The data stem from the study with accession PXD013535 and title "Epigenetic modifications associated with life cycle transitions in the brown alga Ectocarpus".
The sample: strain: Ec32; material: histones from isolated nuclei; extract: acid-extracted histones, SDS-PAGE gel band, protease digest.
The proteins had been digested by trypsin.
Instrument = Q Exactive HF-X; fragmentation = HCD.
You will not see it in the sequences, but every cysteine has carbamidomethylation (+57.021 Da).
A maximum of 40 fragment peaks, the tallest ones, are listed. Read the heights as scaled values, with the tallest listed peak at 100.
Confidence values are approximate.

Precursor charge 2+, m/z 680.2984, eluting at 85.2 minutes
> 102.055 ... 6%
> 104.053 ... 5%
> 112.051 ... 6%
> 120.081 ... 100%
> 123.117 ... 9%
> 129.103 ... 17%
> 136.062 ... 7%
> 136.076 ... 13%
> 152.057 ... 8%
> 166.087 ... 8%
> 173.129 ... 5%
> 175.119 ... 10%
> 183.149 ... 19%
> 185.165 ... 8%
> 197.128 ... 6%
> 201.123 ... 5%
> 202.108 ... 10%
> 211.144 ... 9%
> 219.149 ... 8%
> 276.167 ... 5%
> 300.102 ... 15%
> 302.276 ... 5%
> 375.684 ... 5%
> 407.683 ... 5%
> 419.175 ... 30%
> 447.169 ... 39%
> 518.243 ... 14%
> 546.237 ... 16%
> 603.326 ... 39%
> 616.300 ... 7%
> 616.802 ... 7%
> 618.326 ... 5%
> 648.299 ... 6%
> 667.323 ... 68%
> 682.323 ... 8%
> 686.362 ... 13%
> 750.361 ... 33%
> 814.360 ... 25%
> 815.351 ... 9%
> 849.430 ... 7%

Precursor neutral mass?
In daltons, 1358.582, from (m/z − 1.00728) × 2.

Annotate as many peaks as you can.
ion	m/z
imm M	104.053
imm F	120.081
y1	175.119
y2	276.167
b3	300.102
y6-CH4SO++	375.684
y6++	407.683
a4	419.175
b4	447.169
a5	518.243
b5	546.237
y5-CH4SO	603.326
precursor-CH4SO++	648.299
y5	667.323
y6-CH4SO	750.361
y6	814.360
y7-CH4SO	849.430

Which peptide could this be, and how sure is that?
[Gln->pyro-Glu]-QGMFVM[Oxidation]PFM[Oxidation]TR 99%

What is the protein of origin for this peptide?
Photosystem II CP47 reaction center protein (psbB, D1J718), residues 58 to 68.